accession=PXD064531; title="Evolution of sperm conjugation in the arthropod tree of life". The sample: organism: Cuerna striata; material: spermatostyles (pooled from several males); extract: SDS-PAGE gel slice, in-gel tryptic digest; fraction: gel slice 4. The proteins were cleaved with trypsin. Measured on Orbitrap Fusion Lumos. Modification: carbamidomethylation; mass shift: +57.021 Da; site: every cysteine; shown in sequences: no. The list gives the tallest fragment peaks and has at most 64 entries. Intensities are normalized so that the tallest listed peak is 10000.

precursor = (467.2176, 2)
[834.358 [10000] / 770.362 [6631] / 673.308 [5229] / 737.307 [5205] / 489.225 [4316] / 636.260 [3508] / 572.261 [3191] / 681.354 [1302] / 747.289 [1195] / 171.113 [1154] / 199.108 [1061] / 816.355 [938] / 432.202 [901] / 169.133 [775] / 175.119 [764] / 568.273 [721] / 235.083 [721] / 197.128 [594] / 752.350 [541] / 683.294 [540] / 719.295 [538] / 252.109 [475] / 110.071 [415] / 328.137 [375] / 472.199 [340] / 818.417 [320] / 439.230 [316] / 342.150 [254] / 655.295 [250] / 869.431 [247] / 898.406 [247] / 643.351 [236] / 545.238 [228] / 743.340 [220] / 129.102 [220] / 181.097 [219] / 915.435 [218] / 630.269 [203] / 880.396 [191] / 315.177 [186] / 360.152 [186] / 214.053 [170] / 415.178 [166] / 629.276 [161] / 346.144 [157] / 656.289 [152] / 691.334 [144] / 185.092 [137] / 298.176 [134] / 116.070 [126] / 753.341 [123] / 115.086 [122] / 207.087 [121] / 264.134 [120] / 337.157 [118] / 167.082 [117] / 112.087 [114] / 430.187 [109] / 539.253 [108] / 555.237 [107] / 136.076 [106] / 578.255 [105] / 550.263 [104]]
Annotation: 175.119 is y1+ +R | 432.202 is y3+ +PC | 489.225 is y4+ +G | 636.260 is y5+ +M(ox) | 737.307 is y6+ +T | 834.358 is y7+ +P | 197.128 is b2+ +VP | 298.176 is b3+ +T | 415.178 is y3-NH3+ | 472.199 is y4-NH3+ | 572.261 is y5-CH4SO+ | 673.308 is y6-CH4SO+ | 719.295 is y6-H2O+ | 360.152 is y6-H2O++ | 770.362 is y7-CH4SO+ | 816.355 is y7-H2O+ | 169.133 is a2+ | 171.113 is PT-CO internal | 181.097 is PT-H2O internal | 199.108 is PT internal | 346.144 is PTM(ox) internal | 112.087 is immonium R-NH3
Putative peptide: VPTM(ox)GPCR
Confidence: very strong
Close rivals: none found
Calculated monoisotopic mass: 932.4208 Da | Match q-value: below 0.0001 | Stretches of unproven order: P6-C7